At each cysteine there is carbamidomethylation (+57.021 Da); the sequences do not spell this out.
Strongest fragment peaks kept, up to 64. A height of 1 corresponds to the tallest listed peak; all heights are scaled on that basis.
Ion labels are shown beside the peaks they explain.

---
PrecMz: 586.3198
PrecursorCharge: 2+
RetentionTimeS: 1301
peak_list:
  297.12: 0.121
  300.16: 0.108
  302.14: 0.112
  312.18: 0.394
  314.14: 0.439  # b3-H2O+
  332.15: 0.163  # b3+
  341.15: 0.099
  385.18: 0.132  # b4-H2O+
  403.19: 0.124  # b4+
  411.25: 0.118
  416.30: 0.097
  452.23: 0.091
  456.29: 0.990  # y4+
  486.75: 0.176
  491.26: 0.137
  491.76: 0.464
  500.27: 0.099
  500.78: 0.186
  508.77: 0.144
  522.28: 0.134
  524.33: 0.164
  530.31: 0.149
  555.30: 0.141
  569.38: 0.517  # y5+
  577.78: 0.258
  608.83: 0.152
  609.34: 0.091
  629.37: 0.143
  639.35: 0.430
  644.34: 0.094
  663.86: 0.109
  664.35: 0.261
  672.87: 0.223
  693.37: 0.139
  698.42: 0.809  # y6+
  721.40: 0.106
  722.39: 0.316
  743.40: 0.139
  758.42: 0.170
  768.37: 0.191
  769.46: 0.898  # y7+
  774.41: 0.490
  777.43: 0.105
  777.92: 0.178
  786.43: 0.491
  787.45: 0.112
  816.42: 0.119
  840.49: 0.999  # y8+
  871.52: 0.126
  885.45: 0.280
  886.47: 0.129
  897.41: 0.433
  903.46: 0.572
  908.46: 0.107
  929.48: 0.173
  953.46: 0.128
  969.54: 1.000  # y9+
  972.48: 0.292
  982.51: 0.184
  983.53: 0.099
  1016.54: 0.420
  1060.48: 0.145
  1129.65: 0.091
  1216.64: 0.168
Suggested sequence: TTEAAELPALR [high, 99%]
Formula: C50H86N14O18; Precursor error: +0.5 ppm; Matched intensity: 36%; From protein: Uncharacterized protein (MXAN_1142, Q1DD71); Residues: 388-398; Species: Myxococcus xanthus; Precursor neutral mass: 1170.625 Da; Order taken from the database: P8-R11

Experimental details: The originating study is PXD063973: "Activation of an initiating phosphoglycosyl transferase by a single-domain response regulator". Source species: Myxococcus xanthus DK 1622. Protein digestion was performed with trypsin. Instrument: Orbitrap Exploris 480 (fragmentation by HCD).